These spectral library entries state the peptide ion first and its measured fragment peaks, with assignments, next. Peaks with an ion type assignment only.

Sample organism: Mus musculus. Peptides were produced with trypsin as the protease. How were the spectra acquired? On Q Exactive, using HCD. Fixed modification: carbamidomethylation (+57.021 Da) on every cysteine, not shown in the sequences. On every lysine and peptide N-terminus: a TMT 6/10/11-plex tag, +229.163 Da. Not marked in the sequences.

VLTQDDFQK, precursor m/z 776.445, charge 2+
BEGIN PEAKS
120.081,8% = Imm-F
230.171,100% = whole tag
301.244,23% = a1
329.239,34% = b1
376.276,23% = y1
414.328,3% = a2
442.323,15% = b2
487.310,2% = y2-NH3
504.335,7% = y2
543.371,7% = b3
651.403,22% = y3
671.431,2% = b4
766.431,9% = y4
786.458,9% = b5
881.460,3% = y5
901.483,12% = b6
1048.550,3% = b7
1110.568,4% = y7
1176.613,2% = b8
1223.644,5% = y8
END PEAKS
Conf.: confident, 99%

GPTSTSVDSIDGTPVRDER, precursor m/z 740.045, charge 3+
BEGIN PEAKS
112.087,5% = Imm-R-NH3
158.093,4% = y1-NH3
175.119,53% = y1
230.171,44% = whole tag
259.197,4% = a1
286.152,8% = y2-H2O
287.136,8% = y2-NH3
287.191,11% = b1
304.162,100% = y2
456.238,5% = y8-H2O²⁺
465.245,23% = y8²⁺
485.293,6% = b3
572.325,5% = b4
622.815,4% = y11²⁺
623.317,5% = y11²⁺ 13C
655.365,2% = b5-H2O
673.371,5% = b5
742.391,7% = b6-H2O
754.385,6% = y6-NH3
760.405,7% = b6
773.378,4% = y14²⁺
859.473,5% = b7
912.455,5% = y8-NH3
957.987,14% = b17²⁺
974.498,19% = b8
1022.502,5% = b18²⁺
1289.653,8% = b11
END PEAKS
Conf.: confident, 99%

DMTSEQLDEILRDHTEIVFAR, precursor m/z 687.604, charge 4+
BEGIN PEAKS
101.071,35% = Imm-Q
102.055,61% = Imm-E
110.072,33% = Imm-H
120.081,22% = Imm-F
158.093,21% = y1-NH3
175.119,77% = y1
189.087,10% = int. TS
199.072,37% = int. SE-H2O
217.082,28% = int. SE
229.118,10% = int. LD
229.130,16% = y2-NH3
230.170,15% = whole tag
231.098,14% = int. TE
245.077,28% = int. DE
246.156,14% = y2
345.197,70% = b1
358.161,16% = int. LDE
376.198,22% = y3-NH3
393.225,31% = y3
448.243,17% = a2
476.238,62% = b2
492.293,44% = y4
549.291,19% = a3
559.275,38% = b3-H2O
577.286,100% = b3
605.377,61% = y5
636.323,17% = a4
646.307,77% = b4-H2O
664.318,80% = b4
678.873,15% = y11²⁺
734.420,26% = y6
735.418,37% = y12²⁺
765.364,21% = a5
775.350,15% = b5-H2O
790.932,16% = y13-H2O²⁺
791.433,22% = y13-H2O²⁺ 13C
793.361,71% = b5
799.937,41% = y13²⁺
800.438,47% = y13²⁺ 13C
835.470,21% = y7
848.444,15% = y14-H2O²⁺
857.450,49% = y14²⁺
857.952,56% = y14²⁺ 13C
888.438,17% = b13²⁺
913.992,19% = y15²⁺
914.494,30% = y15²⁺ 13C
921.419,55% = b6
969.512,10% = y16-NH3²⁺
972.527,28% = y8
1087.555,12% = y9
END PEAKS
Conf.: confident, 99%

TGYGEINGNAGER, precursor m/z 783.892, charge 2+
BEGIN PEAKS
112.087,8% = Imm-R-NH3
136.076,5% = Imm-Y
158.093,14% = y1-NH3
172.072,3% = int. NG
175.119,59% = y1
187.071,4% = int. GE
230.171,100% = whole tag
303.223,19% = a1
331.218,29% = b1
344.158,8% = y3-NH3
361.184,8% = y3
388.239,23% = b2
432.221,4% = y4
523.309,21% = a3
529.238,5% = y5-NH3
551.303,20% = b3
603.287,8% = y6
608.325,14% = b4
700.300,5% = y7-NH3
709.371,17% = a5
717.328,9% = y7
737.367,48% = b5
775.380,12% = precursor-NH3²⁺
822.460,4% = a6
830.412,10% = y8
850.453,20% = b6
964.495,5% = b7
1016.475,17% = y10
1135.560,4% = b9
1236.559,15% = y12
END PEAKS
Conf.: confident, 99%

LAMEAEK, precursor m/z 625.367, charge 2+
BEGIN PEAKS
230.171,100% = whole tag
315.260,23% = a1
343.255,32% = b1
376.276,28% = y1
386.297,5% = a2
414.292,27% = b2
487.308,2% = y2-H2O
505.319,12% = y2
517.336,3% = a3
545.333,11% = b3
576.356,19% = y3
616.360,2% = precursor-H2O²⁺
646.380,6% = a4
674.375,20% = b4
687.387,3% = y4-H2O
705.398,8% = y4
745.413,10% = b5
836.440,8% = y5
846.459,2% = a6
874.454,9% = b6
907.477,17% = y6
END PEAKS
Conf.: confident, 99%